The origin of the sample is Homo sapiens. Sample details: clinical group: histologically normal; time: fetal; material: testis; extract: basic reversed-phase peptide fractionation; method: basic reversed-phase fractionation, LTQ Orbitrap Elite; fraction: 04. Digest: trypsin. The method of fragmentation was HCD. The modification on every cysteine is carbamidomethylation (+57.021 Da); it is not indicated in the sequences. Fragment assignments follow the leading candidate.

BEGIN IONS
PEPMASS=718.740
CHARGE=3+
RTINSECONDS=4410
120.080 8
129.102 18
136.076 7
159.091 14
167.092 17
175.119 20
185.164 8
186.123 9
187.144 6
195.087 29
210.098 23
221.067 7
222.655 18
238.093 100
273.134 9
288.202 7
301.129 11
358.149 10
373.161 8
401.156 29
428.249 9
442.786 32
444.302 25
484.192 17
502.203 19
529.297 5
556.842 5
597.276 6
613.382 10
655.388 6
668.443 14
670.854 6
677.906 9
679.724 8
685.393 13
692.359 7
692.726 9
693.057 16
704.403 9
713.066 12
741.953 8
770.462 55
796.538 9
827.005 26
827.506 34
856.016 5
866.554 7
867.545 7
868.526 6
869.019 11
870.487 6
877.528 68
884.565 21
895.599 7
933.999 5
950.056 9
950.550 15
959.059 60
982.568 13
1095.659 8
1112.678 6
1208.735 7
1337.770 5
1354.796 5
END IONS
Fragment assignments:
175.119: y1 +R
288.202: y2 +I
444.302: y3 +R
222.655: y3^2
884.565: y7
442.786: y7^2
1112.678: y9 +ID
556.842: y9^2
613.382: y10^2 +I
1354.796: y11 +E
677.906: y11^2
741.953: y12^2 +K
770.462: y13^2 +G
827.005: y14^2 +I
877.528: y15^2 +T
959.059: y16^2 +Y
685.393: y17^3 +H
238.093: b2 +(+43.01)-GH
401.156: b3 +Y
502.203: b4 +T
692.359: b12^2
933.999: b16^2
655.388: y5-NH3
866.554: y7-H2O
867.545: y7-NH3
982.568: y8-NH3
1095.659: y9-NH3
1208.735: y10-NH3
1337.770: y11-NH3
868.526: y15-H2O^2
869.019: y15-NH3^2
950.056: y16-H2O^2
950.550: y16-NH3^2
484.192: b4-H2O
597.276: b5-H2O
210.098: a2
373.161: a3
713.066: precursor-NH3^3
186.123: int(GK)
273.134: int(HY-CO)
301.129: int(HY)
428.249: int(IGKE)
136.076: immonium Y
827.506: y14^2 isotope
Peptide call: (+43.01)-GHYTIGKEIIDLVLDRIR
How sure: 99%
Lower-ranked matches: none in contention
PTMs: carbamylation on the N-terminus
Share of listed intensity explained: 79%
Bonds covered: 14 of 17